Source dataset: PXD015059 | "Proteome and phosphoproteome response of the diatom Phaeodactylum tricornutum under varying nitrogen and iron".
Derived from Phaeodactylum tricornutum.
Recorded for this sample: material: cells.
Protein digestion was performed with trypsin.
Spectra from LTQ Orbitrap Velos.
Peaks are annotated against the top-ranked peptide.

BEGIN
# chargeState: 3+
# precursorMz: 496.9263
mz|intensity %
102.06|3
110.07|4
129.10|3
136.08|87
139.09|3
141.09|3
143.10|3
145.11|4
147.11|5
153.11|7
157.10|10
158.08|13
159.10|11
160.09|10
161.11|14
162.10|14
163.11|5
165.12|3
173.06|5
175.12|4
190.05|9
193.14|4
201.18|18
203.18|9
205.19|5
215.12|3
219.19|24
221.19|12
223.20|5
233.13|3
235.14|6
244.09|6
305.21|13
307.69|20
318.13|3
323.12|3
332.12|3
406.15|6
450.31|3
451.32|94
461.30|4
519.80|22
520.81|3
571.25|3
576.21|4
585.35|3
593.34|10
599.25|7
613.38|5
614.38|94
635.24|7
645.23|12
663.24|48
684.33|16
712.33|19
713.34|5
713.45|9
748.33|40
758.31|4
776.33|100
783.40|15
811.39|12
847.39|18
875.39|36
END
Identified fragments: y1 (451.32); y2 (614.38); y2^2 (307.69); y3 (713.45); b1 (190.05); b4 (576.21); b5 (663.24); b5^2 (332.12); b6 (776.33); b7 (875.39); b5-18 (645.23); b5-18^2 (323.12); b6-64 (712.33); b6-18 (758.31); b7-64 (811.39); a5 (635.24); a6 (748.33); a7 (847.39); imm Y (136.08); whole tag (305.21)
Sequence: (+42.01)-M(+15.99)DRDSLVYK(+304.21)
Posterior probability: 99%
Monoisotopic mass: 1487.7597 Da
Precursor error: -1.8 ppm
Share of listed intensity explained: 66%
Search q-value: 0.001
Source protein: 14-3-3 domain-containing protein (PTTT1_LOCUS22223, A0A8J9X2B9)
Taxon: Phaeodactylum tricornutum
Neutral mass: 1487.757 Da